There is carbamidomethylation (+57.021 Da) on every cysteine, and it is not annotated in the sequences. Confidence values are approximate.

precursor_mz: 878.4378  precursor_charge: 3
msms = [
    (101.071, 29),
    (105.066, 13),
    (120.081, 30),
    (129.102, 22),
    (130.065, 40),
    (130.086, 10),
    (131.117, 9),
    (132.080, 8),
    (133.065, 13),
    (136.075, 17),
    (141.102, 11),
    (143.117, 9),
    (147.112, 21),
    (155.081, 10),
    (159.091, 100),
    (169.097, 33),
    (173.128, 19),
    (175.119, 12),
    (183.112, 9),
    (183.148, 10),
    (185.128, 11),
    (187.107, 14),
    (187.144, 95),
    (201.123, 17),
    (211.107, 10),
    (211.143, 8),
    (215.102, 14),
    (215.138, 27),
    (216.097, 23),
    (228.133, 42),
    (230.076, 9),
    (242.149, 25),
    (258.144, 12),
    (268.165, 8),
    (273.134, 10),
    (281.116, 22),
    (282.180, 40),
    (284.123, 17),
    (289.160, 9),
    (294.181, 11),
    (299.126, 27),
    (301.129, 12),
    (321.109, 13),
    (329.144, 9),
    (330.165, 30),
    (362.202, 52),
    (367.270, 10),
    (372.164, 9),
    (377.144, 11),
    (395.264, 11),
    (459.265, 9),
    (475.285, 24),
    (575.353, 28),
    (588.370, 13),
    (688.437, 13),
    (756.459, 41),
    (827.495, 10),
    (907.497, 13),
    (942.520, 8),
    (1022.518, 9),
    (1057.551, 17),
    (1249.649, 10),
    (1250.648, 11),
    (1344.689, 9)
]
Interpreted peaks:
147.112 y1 +K
362.202 y3 +SQ
475.285 y4 +I
588.370 y5 +L
756.459 y7 +PA
827.495 y8 +A
942.520 y9 +D
1057.551 y10 +D
1344.689 y13 +SSL
215.138 b2 +TI
330.165 b3 +D
129.102 y1-H2O
130.086 y1-NH3
258.144 y2-NH3
187.144 a2
282.180 internal PAL
284.123 internal DAP
329.144 internal DVN
372.164 internal NWA
377.144 internal NDF
395.264 internal PALI
101.071 imm Q
120.081 imm F
159.091 imm W
Candidate peptides: {"TIDVNDFINWASSLDDAPALISQK": "90%"}
PTMs: none
Molecular formula: C117H181N29O40
Calculated mass: 2632.3021 Da
Error: -4.0 ppm
Share of listed intensity explained: 52%
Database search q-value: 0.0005
Taxon: Rattus norvegicus
Order not shown by the fragments: T1-I2, V4-A11, S12-L14, P18-A19, S22-Q23

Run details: The biological material was derived from Rattus norvegicus. Experimental condition: method: nanoLC-MS/MS, data-dependent acquisition, label-free. Proteins were subjected to digestion with trypsin.